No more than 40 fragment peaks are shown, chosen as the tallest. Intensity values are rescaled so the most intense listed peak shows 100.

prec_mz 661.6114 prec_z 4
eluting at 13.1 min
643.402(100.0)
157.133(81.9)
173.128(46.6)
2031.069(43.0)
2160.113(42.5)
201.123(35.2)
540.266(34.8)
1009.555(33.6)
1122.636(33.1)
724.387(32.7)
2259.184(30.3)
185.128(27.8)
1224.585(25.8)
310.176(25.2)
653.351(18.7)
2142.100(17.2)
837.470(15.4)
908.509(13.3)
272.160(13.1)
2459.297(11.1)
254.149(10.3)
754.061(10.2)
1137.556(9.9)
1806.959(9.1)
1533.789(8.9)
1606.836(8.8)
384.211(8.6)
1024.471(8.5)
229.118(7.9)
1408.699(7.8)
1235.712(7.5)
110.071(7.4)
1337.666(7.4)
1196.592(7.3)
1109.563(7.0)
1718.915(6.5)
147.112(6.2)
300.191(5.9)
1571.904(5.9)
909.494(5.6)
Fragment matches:
110.07 → imm(H)
147.11 → y1
157.13 → a2
173.13 → internal LS-28
185.13 → b2
201.12 → internal LS
229.12 → internal VE
254.15 → b3-18
272.16 → b3
300.19 → internal SIV
310.18 → y2
540.27 → y4
653.35 → y5
724.39 → y6
837.47 → y7
908.51 → y8
1009.56 → y9
1122.64 → y10
1235.71 → y11
1408.70 → b13
1571.90 → y14
1806.96 → b17
2031.07 → y18
2142.10 → y19-18
2160.11 → y19
2259.18 → y20
2459.30 → y22
Candidate peptides:
#1 ALSIVESEQDKAHILTALAITEYK (prob. 99%)
Elemental formula: C118H195N29O39; Intensity explained: 74%; Bonds covered: 16 of 23; Residues the ladder does not order: A1-L2, S7-D10, K11-H13, T21-E22

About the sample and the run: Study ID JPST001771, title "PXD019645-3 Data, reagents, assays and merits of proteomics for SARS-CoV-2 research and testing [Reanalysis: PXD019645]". Enzyme used for proteolysis: trypsin. Which instrument? Orbitrap Fusion Lumos.